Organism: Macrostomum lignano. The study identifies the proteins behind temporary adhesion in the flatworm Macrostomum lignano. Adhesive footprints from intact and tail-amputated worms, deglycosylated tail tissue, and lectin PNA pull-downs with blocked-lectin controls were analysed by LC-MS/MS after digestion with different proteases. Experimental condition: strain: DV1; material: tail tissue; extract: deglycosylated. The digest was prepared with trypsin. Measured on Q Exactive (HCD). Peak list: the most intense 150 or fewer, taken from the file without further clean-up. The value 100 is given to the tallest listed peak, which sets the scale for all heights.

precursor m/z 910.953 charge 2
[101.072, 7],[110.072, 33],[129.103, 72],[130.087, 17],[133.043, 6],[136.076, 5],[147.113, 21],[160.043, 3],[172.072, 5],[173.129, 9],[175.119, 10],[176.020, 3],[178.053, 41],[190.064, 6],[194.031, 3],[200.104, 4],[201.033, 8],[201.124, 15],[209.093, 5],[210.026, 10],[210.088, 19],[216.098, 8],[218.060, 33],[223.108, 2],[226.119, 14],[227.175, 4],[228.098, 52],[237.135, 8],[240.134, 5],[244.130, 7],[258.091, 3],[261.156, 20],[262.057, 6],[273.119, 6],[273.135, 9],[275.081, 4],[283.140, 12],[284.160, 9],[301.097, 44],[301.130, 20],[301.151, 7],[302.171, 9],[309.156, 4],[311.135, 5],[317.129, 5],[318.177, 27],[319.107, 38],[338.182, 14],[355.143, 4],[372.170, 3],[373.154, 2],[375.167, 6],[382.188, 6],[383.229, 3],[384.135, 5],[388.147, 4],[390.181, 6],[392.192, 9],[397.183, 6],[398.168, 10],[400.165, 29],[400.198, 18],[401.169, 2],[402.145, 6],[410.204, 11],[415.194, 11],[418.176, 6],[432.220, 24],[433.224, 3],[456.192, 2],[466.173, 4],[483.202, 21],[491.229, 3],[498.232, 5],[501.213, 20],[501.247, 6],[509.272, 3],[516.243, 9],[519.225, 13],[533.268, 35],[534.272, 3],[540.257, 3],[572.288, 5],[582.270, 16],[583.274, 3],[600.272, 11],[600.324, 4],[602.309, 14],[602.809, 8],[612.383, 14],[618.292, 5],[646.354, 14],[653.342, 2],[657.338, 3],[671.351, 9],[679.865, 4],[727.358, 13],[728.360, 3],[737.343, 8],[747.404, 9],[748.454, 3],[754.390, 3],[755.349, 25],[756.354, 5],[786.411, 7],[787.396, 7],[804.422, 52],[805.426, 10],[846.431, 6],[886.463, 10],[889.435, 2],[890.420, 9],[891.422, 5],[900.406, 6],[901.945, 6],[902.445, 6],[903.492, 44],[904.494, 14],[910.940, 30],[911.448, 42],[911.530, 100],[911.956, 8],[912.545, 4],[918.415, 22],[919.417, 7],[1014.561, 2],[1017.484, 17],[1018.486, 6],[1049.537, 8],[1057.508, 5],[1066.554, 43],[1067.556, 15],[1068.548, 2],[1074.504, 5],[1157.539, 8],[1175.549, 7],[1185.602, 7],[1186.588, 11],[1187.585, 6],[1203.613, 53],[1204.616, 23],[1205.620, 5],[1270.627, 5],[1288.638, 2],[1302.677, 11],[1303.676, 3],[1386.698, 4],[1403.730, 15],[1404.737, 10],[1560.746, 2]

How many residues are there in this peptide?
17 residues.

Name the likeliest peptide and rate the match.
GC[+57.0215]TVTVHYVGTLTNGNK [0.99]

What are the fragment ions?
147.113 (y1), 261.156 (y2), 318.177 (y3), 432.220 (y4), 533.268 (y5), 646.354 (y6), 747.404 (y7), 804.422 (y8), 903.492 (y9), 1066.554 (y10), 1203.613 (y11), 602.309 (y11++), 1302.677 (y12), 1403.730 (y13), 218.060 (b2), 319.107 (b3), 418.176 (b4), 519.225 (b5), 618.292 (b6), 755.349 (b7), 918.415 (b8), 1017.484 (b9), 1074.504 (b10), 1175.549 (b11), 1288.638 (b12), 1560.746 (b15), 129.103 (y1-H2O), 130.087 (y1-NH3), 244.130 (y2-NH3), 301.151 (y3-NH3), 415.194 (y4-NH3), 516.243 (y5-NH3), 786.411 (y8-H2O), 787.396 (y8-NH3), 886.463 (y9-NH3), 1049.537 (y10-NH3), 1185.602 (y11-H2O), 1186.588 (y11-NH3), 1386.698 (y13-NH3), 301.097 (b3-H2O), 400.165 (b4-H2O), 501.213 (b5-H2O), 737.343 (b7-H2O), 900.406 (b8-H2O), 1157.539 (b11-H2O), 1270.627 (b12-H2O), 190.064 (a2), 390.181 (a4), 491.229 (a5), 727.358 (a7), 890.420 (a8), 901.945 (prec-H2O++), 172.072 (NG internal), 173.129 (TV-CO internal), 201.124 (TV internal), 216.098 (TN internal), 237.135 (VH internal), 273.119 (TNG internal), 273.135 (HY-CO internal), 284.160 (TVT-H2O internal), 301.130 (HY internal), 302.171 (TVT internal), 338.182 (TVH internal), 400.198 (VHY internal), 501.247 (TVHY internal), 110.072 (Imm-H), 133.043 (Imm-C(cam)), 136.076 (Imm-Y), 401.169 (b4-H2O isotope), 433.224 (y4 isotope), 534.272 (y5 isotope), 602.809 (y11++ isotope), 728.360 (a7 isotope), 756.354 (b7 isotope), 805.426 (y8 isotope), 891.422 (a8 isotope), 902.445 (prec-H2O++ isotope), 904.494 (y9 isotope), 919.417 (b8 isotope), 1018.486 (b9 isotope), 1067.556 (y10 isotope), 1187.585 (y11-NH3 isotope), 1204.616 (y11 isotope), 1205.620 (y11 2nd isotope), 1303.676 (y12 isotope), 1404.737 (y13 isotope)

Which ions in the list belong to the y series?
y1, y2, y3, y4, y5, y6, y7, y8, y9, y10, y11, y12 and y13.

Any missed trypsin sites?
No.